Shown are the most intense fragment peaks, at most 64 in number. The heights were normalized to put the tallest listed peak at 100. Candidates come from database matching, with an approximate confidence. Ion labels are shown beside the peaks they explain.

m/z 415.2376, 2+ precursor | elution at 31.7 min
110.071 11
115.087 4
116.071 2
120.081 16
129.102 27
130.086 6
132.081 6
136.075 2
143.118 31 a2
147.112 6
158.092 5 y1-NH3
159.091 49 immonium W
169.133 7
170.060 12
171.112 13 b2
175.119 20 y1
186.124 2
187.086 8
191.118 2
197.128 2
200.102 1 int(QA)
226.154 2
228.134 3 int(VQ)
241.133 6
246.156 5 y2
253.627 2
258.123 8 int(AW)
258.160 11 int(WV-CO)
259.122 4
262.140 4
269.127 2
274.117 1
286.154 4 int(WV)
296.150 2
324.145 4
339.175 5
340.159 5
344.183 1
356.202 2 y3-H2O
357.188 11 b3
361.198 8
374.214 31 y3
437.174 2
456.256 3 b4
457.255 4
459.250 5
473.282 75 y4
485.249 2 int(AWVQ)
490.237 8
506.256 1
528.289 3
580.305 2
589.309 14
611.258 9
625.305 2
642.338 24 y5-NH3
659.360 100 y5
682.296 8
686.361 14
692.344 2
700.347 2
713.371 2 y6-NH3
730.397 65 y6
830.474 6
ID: VAWVQAR
Assignment confidence: almost certain
PTMs: none
Monoisotopic mass: 828.4606 Da
Error: +0.0 ppm
Explained intensity: 66%
Cleavages seen: 6 of 6
From protein: Large ribosomal subunit protein uL3-like (Rpl3l, E9PWZ3)
Location: 194-200
Protein's organism: Mus musculus
Precursor neutral mass: 828.461 Da

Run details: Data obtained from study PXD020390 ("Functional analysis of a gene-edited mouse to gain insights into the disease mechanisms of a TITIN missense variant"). Organism of origin: Mus musculus. The study characterises a CRISPR-edited mouse carrying the titin A178D missense variant, which is linked to non-compaction and dilated cardiomyopathy, to find the disease mechanism. Unsupervised proteomics compared hearts from wild-type and homozygous A178D littermates, with the myofilament and cytoplasmic protein fractions analysed separately. Conditions of this sample: material: heart. Proteins were cut into peptides with trypsin. Source instrument: Q Exactive.